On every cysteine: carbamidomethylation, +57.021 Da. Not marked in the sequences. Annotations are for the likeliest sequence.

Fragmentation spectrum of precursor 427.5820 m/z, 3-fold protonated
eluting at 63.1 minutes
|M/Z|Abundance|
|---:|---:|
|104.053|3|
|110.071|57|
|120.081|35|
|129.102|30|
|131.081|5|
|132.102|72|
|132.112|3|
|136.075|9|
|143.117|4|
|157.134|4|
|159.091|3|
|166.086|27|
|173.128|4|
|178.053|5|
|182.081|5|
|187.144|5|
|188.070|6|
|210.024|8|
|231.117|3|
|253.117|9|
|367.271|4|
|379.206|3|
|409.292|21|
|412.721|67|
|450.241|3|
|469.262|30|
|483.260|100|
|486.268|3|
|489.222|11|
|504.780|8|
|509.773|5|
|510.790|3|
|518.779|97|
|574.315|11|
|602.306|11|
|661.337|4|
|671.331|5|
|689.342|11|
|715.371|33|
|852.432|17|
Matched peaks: 132.102 (y1), 486.268 (b4), 715.371 (b7), 852.432 (b8), 483.260 (b9(2+)), 518.779 (b10(2+)), 120.081 (b2-NH3(2+)), 509.773 (b10-H2O(2+)), 379.206 (int(AGHL)), 110.071 (H immonium)
Peptide call: VRETTAGHLALL (0.99)
Molecular formula: C56H97N17O17
Theoretical neutral mass: 1279.7248 Da
Error: -0.5 ppm
Matched intensity: 57%
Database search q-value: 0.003
Protein match: Solute carrier family 12 member 5 (SLC12A5, Q9H2X9)
Neutral mass: 1279.724 Da
Order taken from the database: V1-T4, T5-G7

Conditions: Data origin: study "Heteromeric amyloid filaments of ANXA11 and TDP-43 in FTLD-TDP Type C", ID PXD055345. Material from Homo sapiens was analysed. The sample: material: prefrontal cortex, sarkosyl-insoluble filament extract; clinical group: FTLD-TDP type C; extract: sarkosyl-insoluble, chymotrypsin digest; fraction: 4. Digested with chymotrypsin. Acquisition: HCD on Q Exactive Plus.